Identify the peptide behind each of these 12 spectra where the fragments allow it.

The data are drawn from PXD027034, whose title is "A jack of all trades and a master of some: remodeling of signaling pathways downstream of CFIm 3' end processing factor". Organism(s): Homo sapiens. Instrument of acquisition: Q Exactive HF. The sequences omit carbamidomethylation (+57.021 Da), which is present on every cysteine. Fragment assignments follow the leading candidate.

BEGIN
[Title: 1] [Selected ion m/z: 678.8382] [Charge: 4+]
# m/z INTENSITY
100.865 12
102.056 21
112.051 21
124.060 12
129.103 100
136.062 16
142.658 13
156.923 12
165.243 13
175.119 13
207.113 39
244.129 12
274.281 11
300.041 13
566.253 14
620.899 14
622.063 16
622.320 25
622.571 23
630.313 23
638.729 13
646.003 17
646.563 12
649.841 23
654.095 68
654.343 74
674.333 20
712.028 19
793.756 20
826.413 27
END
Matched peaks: none
Best candidate: unknown
Neutral mass: 2711.324 Da

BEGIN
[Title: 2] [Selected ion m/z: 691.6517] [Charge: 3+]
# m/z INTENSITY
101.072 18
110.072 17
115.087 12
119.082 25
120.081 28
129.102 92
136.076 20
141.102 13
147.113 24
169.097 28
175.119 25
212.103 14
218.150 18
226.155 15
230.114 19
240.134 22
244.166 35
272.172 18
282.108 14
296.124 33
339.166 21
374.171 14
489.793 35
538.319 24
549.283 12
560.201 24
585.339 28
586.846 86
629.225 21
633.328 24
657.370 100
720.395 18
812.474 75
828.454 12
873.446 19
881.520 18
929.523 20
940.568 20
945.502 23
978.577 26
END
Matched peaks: none
Best candidate: no reliable match
Neutral mass: 2071.933 Da

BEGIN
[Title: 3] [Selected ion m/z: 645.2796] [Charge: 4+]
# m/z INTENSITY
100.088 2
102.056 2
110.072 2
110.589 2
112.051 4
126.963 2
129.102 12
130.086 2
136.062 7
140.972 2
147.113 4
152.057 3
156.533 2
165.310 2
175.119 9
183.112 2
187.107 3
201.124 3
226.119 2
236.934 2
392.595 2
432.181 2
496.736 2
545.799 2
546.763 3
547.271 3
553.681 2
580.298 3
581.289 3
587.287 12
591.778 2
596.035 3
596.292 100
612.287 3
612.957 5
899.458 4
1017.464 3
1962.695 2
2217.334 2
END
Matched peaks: none
Best candidate: no confident match
Neutral mass: 2577.089 Da

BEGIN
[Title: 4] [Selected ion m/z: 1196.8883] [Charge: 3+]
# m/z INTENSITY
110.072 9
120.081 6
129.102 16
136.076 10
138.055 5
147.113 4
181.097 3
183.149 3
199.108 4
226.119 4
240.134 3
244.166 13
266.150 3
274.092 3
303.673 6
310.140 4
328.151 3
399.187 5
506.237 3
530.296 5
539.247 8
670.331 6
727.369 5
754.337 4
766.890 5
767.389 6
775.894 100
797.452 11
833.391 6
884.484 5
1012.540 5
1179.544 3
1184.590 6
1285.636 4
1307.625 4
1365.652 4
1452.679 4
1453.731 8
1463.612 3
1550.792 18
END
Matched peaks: none
Best candidate: no reliable match
Neutral mass: 3587.643 Da

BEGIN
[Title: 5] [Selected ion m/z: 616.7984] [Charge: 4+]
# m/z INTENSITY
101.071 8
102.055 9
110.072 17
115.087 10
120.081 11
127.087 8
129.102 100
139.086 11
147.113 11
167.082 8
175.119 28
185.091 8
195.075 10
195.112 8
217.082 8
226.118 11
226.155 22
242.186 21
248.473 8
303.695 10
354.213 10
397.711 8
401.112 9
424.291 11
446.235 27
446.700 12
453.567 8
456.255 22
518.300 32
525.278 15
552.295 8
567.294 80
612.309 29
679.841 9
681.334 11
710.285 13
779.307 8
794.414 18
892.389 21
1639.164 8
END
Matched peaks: none
Best candidate: unidentified
Neutral mass: 2463.164 Da

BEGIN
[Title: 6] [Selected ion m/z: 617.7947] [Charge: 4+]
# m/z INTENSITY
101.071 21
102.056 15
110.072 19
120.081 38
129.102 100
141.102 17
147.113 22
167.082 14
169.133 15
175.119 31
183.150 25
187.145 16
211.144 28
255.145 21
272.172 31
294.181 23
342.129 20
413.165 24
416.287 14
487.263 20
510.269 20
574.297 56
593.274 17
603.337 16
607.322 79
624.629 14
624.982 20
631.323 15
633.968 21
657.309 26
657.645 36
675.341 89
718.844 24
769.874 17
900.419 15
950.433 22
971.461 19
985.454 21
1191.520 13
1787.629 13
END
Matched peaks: none
Best candidate: no reliable match
Neutral mass: 2467.150 Da

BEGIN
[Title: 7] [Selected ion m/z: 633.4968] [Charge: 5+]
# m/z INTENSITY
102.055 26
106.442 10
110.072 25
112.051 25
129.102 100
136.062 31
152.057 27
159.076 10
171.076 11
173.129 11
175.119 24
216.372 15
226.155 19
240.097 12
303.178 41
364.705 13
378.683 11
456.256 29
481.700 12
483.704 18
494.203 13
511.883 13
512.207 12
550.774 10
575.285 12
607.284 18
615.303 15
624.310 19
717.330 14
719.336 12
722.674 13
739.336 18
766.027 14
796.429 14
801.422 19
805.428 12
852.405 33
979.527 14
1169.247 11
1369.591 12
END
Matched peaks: none
Best candidate: unassigned
Neutral mass: 3162.448 Da

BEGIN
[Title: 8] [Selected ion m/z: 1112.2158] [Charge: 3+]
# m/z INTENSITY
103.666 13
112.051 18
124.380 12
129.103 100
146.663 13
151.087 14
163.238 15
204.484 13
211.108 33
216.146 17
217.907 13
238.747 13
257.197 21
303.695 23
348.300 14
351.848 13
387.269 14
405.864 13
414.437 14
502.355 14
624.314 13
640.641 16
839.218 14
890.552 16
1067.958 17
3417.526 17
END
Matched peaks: none
Best candidate: unidentified
Neutral mass: 3333.626 Da

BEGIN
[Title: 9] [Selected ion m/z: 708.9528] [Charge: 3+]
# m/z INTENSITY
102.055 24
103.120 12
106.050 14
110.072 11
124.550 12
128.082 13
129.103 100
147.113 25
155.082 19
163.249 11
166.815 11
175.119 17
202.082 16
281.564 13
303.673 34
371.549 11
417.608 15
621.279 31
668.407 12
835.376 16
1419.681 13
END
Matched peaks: none
Best candidate: unassigned
Neutral mass: 2123.837 Da

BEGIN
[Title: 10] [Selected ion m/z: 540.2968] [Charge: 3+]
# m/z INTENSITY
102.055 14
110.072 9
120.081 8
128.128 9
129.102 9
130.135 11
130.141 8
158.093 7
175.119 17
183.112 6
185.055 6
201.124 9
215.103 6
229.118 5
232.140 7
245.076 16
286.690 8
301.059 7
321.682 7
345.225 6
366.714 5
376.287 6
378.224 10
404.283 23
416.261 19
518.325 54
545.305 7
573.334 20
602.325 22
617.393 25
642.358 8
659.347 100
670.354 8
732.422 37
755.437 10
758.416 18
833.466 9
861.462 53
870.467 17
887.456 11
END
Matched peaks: none
Best candidate: no confident match
Neutral mass: 1617.869 Da

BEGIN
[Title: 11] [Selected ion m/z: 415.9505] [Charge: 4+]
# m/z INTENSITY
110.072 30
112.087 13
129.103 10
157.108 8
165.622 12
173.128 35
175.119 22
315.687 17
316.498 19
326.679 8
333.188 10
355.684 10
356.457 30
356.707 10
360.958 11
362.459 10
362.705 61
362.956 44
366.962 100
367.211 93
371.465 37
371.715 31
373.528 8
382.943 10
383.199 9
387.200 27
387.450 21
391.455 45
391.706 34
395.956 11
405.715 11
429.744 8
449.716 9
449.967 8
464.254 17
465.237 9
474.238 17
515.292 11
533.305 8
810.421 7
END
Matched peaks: none
Best candidate: unidentified
Neutral mass: 1659.773 Da

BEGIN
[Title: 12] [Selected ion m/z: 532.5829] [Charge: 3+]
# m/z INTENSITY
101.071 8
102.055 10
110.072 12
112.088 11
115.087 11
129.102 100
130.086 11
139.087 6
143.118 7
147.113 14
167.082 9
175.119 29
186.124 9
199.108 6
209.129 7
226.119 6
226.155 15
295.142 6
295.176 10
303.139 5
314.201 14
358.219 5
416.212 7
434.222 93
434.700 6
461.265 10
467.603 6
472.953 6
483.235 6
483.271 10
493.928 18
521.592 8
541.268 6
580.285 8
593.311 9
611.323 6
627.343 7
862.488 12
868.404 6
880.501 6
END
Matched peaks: none
Best candidate: not identified
Neutral mass: 1594.727 Da